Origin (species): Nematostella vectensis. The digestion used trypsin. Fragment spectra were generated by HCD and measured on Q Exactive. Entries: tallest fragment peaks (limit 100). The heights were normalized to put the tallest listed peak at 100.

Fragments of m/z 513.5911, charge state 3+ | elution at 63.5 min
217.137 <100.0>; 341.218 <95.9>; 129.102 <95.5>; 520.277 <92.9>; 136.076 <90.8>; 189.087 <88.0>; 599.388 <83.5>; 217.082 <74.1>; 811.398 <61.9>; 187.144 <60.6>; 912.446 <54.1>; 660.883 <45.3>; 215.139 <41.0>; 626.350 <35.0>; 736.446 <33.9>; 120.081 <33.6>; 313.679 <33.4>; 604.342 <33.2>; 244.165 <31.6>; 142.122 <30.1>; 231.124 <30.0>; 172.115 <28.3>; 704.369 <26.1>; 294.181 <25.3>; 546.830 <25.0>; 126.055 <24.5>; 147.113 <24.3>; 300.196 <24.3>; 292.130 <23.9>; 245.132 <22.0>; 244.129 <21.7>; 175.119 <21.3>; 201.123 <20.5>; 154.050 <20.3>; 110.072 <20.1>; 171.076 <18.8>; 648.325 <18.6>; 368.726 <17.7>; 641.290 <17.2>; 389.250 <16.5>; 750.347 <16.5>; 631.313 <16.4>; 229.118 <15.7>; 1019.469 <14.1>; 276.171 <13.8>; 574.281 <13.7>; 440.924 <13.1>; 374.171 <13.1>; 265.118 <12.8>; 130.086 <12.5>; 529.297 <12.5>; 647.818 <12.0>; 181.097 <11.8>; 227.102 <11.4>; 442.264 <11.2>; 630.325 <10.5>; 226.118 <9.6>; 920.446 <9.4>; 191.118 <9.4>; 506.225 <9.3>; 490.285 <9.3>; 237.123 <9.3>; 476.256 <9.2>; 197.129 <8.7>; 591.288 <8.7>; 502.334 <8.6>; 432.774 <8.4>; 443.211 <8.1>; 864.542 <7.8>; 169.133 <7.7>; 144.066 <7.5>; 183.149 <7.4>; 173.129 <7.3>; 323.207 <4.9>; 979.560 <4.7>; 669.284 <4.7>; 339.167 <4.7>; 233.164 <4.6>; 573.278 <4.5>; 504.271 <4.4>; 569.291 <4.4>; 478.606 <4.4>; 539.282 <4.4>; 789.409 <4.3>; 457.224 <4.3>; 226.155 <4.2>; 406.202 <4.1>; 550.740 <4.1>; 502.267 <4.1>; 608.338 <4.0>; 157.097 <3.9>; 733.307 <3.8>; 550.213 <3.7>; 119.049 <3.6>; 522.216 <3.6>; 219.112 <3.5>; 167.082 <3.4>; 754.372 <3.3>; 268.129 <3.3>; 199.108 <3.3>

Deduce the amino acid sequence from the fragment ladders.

The precursor at m/z 513.5911 with charge 3+ has a neutral mass of 1537.751 Da.

y-ion series, C-terminus onward, starting at 19.018 (water plus a proton):
y1 147.113: +128.095 = K
y2 244.165: +97.052 = P
y3 341.218: +97.053 = P
y4 442.264: +101.046 = T
y5 529.297: +87.033 = S
y6 626.350: +97.053 = P
y7 789.409: +163.059 = Y
y9 1019.469: +230.060 = a gap consistent with D + D
Remaining mass between the last y ion and MH+: 519.29 = a stretch that the mass alone does not identify

Take a proton (1.007) as the start and read the b series from the N-terminus:
b2 245.132: +244.125 = a gap that could be F + P, or L/I + M
b? 750.347: +505.215 = a stretch that the mass alone does not identify

Across the two ladders, b 245.132 to the complement of y 1019.469: 275.17 = a gap that could be F + K

The steps fix <gap 244.125><gap 275.17><gap 230.060>YPSTPPK, where a mass stands for residues that they leave open.

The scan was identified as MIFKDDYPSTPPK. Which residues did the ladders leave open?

244.125 = MI (calculated 244.125)
275.17 = FK (calculated 275.163)
230.060 = DD (calculated 230.054)
Total: 1537.749 Da calculated, 1537.751 Da from the precursor.

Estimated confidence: 99%
Explained peaks: 120.081 = F immonium, 129.102 = y1-H2O, 130.086 = y1-NH3, 136.076 = Y immonium, 147.113 = y1, 217.137 = a2, 226.155 = y2-H2O, 244.165 = y2, 245.132 = b2, 313.679 = y6++, 323.207 = y3-H2O, 341.218 = y3, 442.264 = y4, 506.225 = internal FKDD, 522.216 = internal KDDY, 529.297 = y5, 574.281 = y10++, 608.338 = y6-H2O, 626.350 = y6, 647.818 = y11++, 648.325 = y11++ isotope, 750.347 = b6, 789.409 = y7, 1019.469 = y9
Looks chimeric with: SELDIDKHPLTIR, 3+, precursor 512.95. Ions: 175.119 = y1, 217.082 = b2, 389.250 = y3, 502.334 = y4, 599.388 = y5, 736.446 = y6, 864.542 = y7